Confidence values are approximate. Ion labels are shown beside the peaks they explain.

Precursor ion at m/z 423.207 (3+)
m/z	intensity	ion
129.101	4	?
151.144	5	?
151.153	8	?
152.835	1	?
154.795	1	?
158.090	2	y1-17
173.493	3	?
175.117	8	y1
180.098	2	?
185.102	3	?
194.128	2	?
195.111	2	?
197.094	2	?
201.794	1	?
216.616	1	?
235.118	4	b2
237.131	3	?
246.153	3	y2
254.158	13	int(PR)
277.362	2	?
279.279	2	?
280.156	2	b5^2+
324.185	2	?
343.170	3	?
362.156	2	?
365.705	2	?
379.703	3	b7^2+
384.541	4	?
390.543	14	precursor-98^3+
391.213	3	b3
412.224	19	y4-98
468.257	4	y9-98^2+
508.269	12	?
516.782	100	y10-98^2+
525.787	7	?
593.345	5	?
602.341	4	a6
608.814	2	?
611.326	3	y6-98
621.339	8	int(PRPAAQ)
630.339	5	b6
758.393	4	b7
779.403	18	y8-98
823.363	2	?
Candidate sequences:
1) HPRPAAQPS(+79.97)AR: almost certain, 99%
Mods: phosphorylation on S9
Chemical formula: C50H83N20O17P
Monoisotopic mass: 1266.5983 Da
Bond coverage: 7 of 10
Protein: Mitochondrial carrier homolog 1 (MTCH1, Q9NZJ7)
Measured neutral mass: 1266.599 Da
Order taken from the database: H1-P2, P4-A5, P8-S9

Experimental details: The sample was obtained from Homo sapiens. Data acquired on Orbitrap Fusion.